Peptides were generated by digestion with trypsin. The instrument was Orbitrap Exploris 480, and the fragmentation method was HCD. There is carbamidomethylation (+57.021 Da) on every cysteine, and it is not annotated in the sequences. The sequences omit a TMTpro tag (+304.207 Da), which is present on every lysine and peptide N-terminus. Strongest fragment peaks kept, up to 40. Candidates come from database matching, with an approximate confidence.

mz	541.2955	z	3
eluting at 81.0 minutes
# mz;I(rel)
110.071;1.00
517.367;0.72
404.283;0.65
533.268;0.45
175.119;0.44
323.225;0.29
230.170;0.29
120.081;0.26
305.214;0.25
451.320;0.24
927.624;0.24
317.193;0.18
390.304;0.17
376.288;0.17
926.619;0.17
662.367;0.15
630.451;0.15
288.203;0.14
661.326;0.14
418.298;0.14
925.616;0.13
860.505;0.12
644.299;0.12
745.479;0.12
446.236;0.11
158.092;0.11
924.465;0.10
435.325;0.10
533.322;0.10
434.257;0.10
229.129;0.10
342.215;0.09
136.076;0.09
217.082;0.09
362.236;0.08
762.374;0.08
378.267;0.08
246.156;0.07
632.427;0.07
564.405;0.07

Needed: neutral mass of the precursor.
1620.865 Da, from (m/z − 1.00728) × 3.

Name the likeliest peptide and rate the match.
- VLLDDTQSEAAR - 99%

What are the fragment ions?
y(1) 175.119 | y(2) 246.156 | y(3) 317.193 | y(4) 446.236 | y(5) 533.268 | y(6) 661.326 | y(7) 762.374 | b(1) 404.283 | b(2) 517.367 | b(3) 630.451 | b(4) 745.479 | b(5) 860.505 | y(1)-17 158.092 | y(2)-17 229.129 | y(6)-17 644.299 | a(1) 376.288 | int. DT 217.082 | cleaved tag 305.214

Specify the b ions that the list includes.
b1, b2, b3, b4 and b5.